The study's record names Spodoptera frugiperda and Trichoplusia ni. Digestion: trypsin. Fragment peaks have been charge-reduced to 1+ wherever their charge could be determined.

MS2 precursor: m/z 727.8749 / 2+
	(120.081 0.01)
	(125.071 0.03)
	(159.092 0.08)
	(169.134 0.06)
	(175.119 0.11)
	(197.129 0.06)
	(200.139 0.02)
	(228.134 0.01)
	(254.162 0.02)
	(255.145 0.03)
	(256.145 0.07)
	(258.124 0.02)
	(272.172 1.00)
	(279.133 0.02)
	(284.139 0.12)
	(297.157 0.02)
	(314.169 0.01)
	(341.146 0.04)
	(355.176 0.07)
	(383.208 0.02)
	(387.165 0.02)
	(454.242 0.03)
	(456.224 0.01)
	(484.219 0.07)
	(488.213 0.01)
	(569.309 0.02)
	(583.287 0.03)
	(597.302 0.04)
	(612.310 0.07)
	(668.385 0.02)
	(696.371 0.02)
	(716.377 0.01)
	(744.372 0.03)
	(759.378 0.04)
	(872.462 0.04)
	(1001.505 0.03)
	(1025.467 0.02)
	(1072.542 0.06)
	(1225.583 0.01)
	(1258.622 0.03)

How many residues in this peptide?
Length: 13 residues.

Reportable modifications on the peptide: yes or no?
Negative.

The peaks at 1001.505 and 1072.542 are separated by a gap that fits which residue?
gap=71.037; residue=alanine (A); residue mass=71.037

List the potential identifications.
#1 VPWAELFPGADPR, 0.99

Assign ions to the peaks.
120.081: immonium F | 159.092: immonium W | 169.134: a2 | 175.119: y1 | 197.129: b2 | 254.162: y2-H2O | 255.145: y2-NH3 | 256.145: internal-PW-CO | 258.124: internal-WA | 272.172: y2 | 284.139: internal-PW | 314.169: internal-AEL | 341.146: internal-PGAD | 355.176: internal-PWA | 383.208: b3 | 387.165: internal-WAE | 454.242: b4 | 484.219: internal-PWAE | 583.287: b5 | 597.302: internal-PWAEL | 612.310: y6 | 696.371: b6 | 744.372: internal-PWAELF | 759.378: y7 | 872.462: y8 | 1001.505: y9 | 1072.542: y10 | 1258.622: y11

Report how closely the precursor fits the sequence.
The m/z should be 727.8750 in theory, so the error is -0.1 ppm.